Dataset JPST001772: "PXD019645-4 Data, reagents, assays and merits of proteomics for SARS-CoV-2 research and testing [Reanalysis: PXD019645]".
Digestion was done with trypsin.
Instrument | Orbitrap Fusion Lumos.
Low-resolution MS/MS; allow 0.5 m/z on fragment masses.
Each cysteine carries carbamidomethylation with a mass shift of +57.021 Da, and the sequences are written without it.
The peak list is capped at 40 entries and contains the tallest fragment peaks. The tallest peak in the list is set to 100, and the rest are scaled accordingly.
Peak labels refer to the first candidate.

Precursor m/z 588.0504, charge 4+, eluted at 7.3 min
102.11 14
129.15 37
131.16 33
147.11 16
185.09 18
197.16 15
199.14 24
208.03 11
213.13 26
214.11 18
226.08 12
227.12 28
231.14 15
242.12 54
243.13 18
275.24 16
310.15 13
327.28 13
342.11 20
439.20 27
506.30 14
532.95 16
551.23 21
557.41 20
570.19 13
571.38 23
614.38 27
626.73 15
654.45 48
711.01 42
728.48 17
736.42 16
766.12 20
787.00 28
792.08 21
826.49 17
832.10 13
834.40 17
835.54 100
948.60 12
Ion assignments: 147.11 y(1) +K; 275.24 y(2) +K; 614.38 y(5) +PEL; 728.48 y(6) +N; 736.42 y(12)++; 787.00 y(13)++ +T; 835.54 y(14)++ +P; 557.41 y(14)+++; 948.60 y(16)++ +PE; 242.12 b(2) +LQ; 551.23 b(5) +PDP; 129.15 y(1)-H2O; 826.49 y(14)-H2O++; 626.73 b(11)++ or y(16)-H2O+++
Call: LQPDPEPTEEDIEKNPELKK 99%
Elemental formula: C102H165N25O38
Bond coverage: 10 of 19
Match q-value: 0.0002
Measured neutral mass: 2348.172 Da
Residues whose order the peaks leave open: L1-Q2, P3-D4, E9-K14, P16-L18